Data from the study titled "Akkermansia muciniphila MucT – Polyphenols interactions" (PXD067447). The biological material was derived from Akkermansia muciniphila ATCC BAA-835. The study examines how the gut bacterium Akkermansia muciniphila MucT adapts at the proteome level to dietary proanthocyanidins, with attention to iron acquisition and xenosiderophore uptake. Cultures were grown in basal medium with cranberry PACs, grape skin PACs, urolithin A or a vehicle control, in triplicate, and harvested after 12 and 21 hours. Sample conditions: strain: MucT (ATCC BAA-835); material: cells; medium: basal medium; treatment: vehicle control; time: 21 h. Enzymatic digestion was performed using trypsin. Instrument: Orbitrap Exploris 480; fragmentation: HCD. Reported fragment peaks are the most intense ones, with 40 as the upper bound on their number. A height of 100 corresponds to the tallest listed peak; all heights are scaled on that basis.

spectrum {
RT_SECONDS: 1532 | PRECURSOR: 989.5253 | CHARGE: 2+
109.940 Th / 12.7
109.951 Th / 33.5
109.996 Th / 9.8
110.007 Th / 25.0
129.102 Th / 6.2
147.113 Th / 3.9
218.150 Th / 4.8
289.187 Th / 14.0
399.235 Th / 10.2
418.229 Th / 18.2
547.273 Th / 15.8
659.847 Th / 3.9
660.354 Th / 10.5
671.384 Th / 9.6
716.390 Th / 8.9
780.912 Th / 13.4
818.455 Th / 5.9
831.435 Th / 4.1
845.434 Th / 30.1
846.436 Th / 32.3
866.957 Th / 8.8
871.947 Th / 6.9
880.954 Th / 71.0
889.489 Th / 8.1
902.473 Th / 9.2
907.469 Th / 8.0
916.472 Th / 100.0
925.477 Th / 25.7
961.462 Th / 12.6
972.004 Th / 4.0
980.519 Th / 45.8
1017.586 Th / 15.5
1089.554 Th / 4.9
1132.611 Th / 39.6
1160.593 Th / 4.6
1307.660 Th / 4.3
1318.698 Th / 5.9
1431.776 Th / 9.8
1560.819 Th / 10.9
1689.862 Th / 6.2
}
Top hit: RIESGKFAKDWLEEAAK [very high, 99%]
PTMs: none
Chemical formula: C89H140N24O27
Calculated monoisotopic mass: 1977.0320 Da
Error: +2.1 ppm
Cleavages seen: 12 of 16
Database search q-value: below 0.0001
Source protein: Ketol-acid reductoisomerase (NADP(+)) (ilvC, B2URB8)
Position in protein: 279-295
Order not fixed by the main ion series: R1-E3, S4-K6
Interpreted peaks: 129.102: y1-H2O, 147.113: y1, 218.150: y2, 289.187: y3, 399.235: b3, 418.229: y4, 547.273: y5, 659.847: b11 2+, 660.354: y6, 671.384: b6, 716.390: b12 2+, 780.912: b13 2+, 818.455: b7, 845.434: b14 2+, 846.436: y7, 871.947: b15-H2O 2+, 880.954: b15 2+, 889.489: b8, 902.473: y16-H2O 2+, 907.469: b16-H2O 2+, 916.472: b16 2+, 961.462: y8, 980.519: parent-H2O 2+, 1017.586: b9, 1089.554: y9, 1132.611: b10, 1160.593: y10, 1307.660: y11, 1318.698: b11, 1431.776: b12, 1560.819: b13, 1689.862: b14